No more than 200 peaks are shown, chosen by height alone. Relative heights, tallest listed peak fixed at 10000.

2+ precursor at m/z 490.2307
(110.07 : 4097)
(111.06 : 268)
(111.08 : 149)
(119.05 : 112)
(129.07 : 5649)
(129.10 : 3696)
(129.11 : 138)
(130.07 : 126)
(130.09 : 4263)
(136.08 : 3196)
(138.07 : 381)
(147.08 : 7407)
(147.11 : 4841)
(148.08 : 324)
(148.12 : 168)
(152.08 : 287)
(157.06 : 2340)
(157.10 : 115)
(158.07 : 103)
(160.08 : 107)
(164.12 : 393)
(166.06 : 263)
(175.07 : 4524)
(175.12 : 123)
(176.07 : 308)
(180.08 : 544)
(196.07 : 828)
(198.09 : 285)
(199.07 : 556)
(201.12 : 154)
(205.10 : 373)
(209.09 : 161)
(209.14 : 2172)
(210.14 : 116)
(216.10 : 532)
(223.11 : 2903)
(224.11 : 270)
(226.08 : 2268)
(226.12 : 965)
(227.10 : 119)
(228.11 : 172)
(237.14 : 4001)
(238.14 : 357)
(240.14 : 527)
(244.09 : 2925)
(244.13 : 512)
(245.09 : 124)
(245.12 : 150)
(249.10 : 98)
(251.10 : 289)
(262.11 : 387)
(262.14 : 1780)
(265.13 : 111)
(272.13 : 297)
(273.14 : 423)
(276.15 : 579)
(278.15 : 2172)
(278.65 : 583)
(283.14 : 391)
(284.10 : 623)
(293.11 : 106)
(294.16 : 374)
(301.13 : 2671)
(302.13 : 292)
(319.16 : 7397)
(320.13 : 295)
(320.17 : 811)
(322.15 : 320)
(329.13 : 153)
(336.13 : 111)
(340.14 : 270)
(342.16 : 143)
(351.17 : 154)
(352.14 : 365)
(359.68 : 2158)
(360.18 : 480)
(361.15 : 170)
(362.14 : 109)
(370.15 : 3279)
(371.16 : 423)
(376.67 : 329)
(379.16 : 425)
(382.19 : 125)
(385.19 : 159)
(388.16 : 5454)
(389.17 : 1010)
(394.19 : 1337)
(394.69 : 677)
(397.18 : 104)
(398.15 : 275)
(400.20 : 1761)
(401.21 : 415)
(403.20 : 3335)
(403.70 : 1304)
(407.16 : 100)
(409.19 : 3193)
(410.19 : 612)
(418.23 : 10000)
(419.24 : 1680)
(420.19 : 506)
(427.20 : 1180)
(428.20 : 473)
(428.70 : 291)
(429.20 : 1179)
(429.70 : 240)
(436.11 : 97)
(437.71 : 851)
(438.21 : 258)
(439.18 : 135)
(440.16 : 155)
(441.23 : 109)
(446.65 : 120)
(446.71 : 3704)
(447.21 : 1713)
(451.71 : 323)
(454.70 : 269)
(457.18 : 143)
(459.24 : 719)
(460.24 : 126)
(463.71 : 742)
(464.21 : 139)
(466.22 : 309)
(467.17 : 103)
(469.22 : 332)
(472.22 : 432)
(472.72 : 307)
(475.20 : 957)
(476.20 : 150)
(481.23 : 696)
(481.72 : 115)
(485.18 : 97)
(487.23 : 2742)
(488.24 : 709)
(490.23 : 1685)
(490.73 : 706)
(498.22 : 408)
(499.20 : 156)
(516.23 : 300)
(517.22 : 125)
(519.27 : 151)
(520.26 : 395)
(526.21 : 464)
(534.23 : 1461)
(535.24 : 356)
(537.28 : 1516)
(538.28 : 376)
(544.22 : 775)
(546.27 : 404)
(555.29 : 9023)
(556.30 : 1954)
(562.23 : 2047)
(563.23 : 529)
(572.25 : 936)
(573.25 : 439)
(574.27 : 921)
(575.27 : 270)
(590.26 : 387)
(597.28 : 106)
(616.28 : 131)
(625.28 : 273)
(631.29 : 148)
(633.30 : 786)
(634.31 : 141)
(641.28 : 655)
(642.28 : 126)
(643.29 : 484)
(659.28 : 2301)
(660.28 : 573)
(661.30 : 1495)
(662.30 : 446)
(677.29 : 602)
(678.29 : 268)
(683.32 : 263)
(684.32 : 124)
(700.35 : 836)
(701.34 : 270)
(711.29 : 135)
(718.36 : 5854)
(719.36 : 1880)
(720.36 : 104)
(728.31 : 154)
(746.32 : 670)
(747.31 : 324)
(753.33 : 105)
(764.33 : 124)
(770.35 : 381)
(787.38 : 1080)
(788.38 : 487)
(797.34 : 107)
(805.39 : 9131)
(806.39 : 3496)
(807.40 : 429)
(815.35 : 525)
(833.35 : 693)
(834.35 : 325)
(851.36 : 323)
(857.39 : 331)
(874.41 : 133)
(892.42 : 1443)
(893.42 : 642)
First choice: SSSYHVGDK
ID confidence: 99%
Other candidates: none in contention
Mods: none
Molecular formula: C41H62N12O16
Theoretical neutral mass: 978.4407 Da
Precursor error: +6.3 ppm
Matched intensity: 79%
Backbone bonds with an ion: 8 of 8
From protein: Leucine-rich repeat transmembrane neuronal protein 2 (LRRTM2, O43300)
Species: Homo sapiens
Residues whose order the peaks leave open: none
Identified fragments: 418.23 = y(4), 805.39 = y(7), 555.29 = y(5), 147.08 = a(2), 319.16 = y(3), 718.36 = y(6), 388.16 = int. SYH, 147.11 = y(1), 175.07 = b(2), 130.09 = y(1)-NH3, 110.07 = Imm-H, 237.14 = int. HV, 446.71 = y(8) 2+, 129.10 = y(1)-H2O, 806.39 = y(7) iso1, 403.20 = y(7) 2+, 370.15 = int. SYH-H2O, 136.08 = Imm-Y, 409.19 = int. HVGD, 244.09 = b(3)-H2O, 223.11 = int. SY-CO, 487.23 = int. SYHV, 301.13 = int. YH, 157.06 = b(2)-H2O, 209.14 = int. HV-CO, 278.15 = y(5) 2+, 359.68 = y(6) 2+, 562.23 = b(5), 556.30 = y(5) iso1, 719.36 = y(6) iso1, 262.14 = y(2), 400.20 = int. YHV, 447.21 = y(8) 2+ iso1, 490.23 = precursor 2+, 419.24 = y(4) iso1, 537.28 = y(5)-H2O, 661.30 = b(6), 534.23 = a(5), 892.42 = y(8), 394.19 = y(7)-H2O 2+, 403.70 = y(7) 2+ iso1, 787.38 = y(7)-H2O, 389.17 = int. SYH iso1, 475.20 = int. SSYH, 437.71 = y(8)-H2O 2+, 700.35 = y(6)-H2O, 320.17 = y(3) iso1, 633.30 = a(6), 544.22 = b(5)-H2O, 488.24 = int. SYHV iso1, 490.73 = precursor 2+ iso1, 481.23 = precursor-H2O 2+, 833.35 = b(8), 394.69 = y(7)-H2O 2+ iso1, 893.42 = y(8) iso1, 410.19 = int. HVGD iso1, 278.65 = y(5) 2+ iso1, 563.23 = b(5) iso1, 244.13 = y(2)-H2O, 788.38 = y(7)-H2O iso1, 643.29 = b(6)-H2O, 360.18 = y(6) 2+ iso1, 662.30 = b(6) iso1, 807.40 = y(7) iso2, 371.16 = int. SYH-H2O iso1, 273.14 = int. YH-CO, 401.21 = int. YHV iso1, 262.11 = b(3), 538.28 = y(5)-H2O iso1, 294.16 = int. HVG, 238.14 = int. HV iso1, 535.24 = a(5) iso1, 834.35 = b(8) iso1, 148.08 = a(2) iso1, 176.07 = b(2) iso1, 272.13 = int. VGD, 302.13 = int. YH iso1, 251.10 = int. SY, 224.11 = int. SY-CO iso1, 438.21 = y(8)-H2O 2+ iso1, 148.12 = y(1) iso1, 351.17 = y(6)-NH3 2+, 476.20 = int. SSYH iso1, 245.12 = y(2)-NH3, 111.08 = Imm-H iso1, 634.31 = a(6) iso1, 874.41 = y(8)-H2O, 210.14 = int. HV-CO iso1, 157.10 = int. VG, 720.36 = y(6) iso2, 158.07 = b(2)-H2O iso1, 407.16 = b(4)-H2O

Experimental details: The sample comes from Homo sapiens. Which fragmentation method? HCD.